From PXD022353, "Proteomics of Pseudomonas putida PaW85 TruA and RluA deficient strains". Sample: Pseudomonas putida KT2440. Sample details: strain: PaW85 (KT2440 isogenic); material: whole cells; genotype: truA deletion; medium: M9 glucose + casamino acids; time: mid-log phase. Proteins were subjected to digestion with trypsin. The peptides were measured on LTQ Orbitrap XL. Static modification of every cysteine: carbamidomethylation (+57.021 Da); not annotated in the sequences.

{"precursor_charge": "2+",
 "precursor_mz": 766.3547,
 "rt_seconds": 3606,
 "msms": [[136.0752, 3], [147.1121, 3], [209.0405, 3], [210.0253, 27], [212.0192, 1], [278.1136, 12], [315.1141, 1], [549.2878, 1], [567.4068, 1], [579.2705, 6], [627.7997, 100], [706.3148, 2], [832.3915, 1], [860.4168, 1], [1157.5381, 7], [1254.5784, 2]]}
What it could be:
- YNPPNGGPADSDVTK, fairly confident
Elemental formula: C65H98N18O25
Monoisotopic mass: 1530.6951 Da
Explained intensity: 79%
Cleavages seen: 5 of 14
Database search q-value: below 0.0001
From protein: Phosphoglucomutase (pgm, Q88GY7)
Residues: 158-172
Protein's organism: Pseudomonas putida
Measured neutral mass: 1530.695 Da
Order not fixed by the main ion series: Y1-N2, P4-G7, P8-D10, S11-T14
Peak identities: y1 +K (147.1121); y5 (549.2878); y8 +PAD (832.3915); y12 (1157.5381); y12²⁺ (579.2705); y13 +P (1254.5784); y13²⁺ (627.7997); b2 +YN (278.1136); imm. Y (136.0752)